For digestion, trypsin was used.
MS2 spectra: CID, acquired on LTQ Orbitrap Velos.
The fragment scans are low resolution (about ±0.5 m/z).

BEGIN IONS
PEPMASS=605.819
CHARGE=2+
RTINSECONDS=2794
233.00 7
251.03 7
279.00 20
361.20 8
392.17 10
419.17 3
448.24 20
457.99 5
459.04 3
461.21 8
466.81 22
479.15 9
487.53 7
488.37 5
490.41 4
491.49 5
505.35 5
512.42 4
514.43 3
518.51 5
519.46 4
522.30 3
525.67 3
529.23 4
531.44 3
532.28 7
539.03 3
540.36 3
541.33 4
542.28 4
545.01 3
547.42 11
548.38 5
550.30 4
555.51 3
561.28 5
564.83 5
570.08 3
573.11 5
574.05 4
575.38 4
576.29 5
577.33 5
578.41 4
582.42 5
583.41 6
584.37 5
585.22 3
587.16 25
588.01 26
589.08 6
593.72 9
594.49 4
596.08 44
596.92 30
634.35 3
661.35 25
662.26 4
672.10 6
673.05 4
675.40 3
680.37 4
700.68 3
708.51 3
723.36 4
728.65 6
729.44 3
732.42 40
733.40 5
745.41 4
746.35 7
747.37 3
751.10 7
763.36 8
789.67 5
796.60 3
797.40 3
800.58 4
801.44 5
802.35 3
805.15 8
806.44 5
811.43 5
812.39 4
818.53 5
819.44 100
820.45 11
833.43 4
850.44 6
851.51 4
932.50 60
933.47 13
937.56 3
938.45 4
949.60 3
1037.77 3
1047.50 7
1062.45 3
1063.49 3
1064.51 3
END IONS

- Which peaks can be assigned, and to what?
  361.20 y3+ | 448.24 y4+ | 547.42 y5+ | 661.35 y6+ | 732.42 y7+ | 819.44 y8+ | 932.50 y9+ | 466.81 y9++ | 279.00 b2+ | 392.17 b3+ | 479.15 b4+ | 550.30 b5+ | 763.36 b7+ | 850.44 b8+ | 801.44 y8-H2O+ | 461.21 b4-H2O+ | 532.28 b5-H2O+ | 745.41 b7-H2O+ | 746.35 b7-NH3+ | 833.43 b8-NH3+ | 251.03 a2+ | 548.38 y5+ iso1 | 662.26 y6+ iso1 | 733.40 y7+ iso1 | 747.37 b7-NH3+ iso1 | 820.45 y8+ iso1 | 933.47 y9+ iso1

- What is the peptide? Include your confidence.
  YDISANVSTLK (99%)

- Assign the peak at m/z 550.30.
  m/z 550.30 is assigned as b5+, that is, the first 5 residues (YDISA), charge 1+.